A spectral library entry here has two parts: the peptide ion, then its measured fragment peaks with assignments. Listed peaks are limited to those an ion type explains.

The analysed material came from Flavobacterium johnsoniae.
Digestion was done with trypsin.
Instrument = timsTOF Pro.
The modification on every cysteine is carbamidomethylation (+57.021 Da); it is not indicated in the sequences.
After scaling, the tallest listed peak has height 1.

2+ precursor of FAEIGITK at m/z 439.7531
[371.19, 0.28] int AEIG
[385.25, 0.11] int IGIT
[418.26, 0.50] y4
[531.35, 0.45] y5
[643.37, 0.30] y6-NH3
[660.39, 1.00] y6
[713.42, 0.11] y7-H2O
[731.43, 0.56] y7
Confidence: 98%

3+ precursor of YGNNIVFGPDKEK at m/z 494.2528
[308.67, 0.41] y5++
[335.13, 0.19] b3
[399.20, 0.18] int GNNI
[410.72, 0.30] y7++
[417.18, 0.15] int FGPD
[449.17, 0.21] b4
[534.27, 0.63] a5
[545.23, 0.57] b5-NH3
[562.26, 0.30] b5
[630.83, 0.23] y11++
[659.35, 0.48] y12++
[673.35, 0.74] y6
[820.42, 1.00] y7
[919.50, 0.31] y8
Confidence: 99%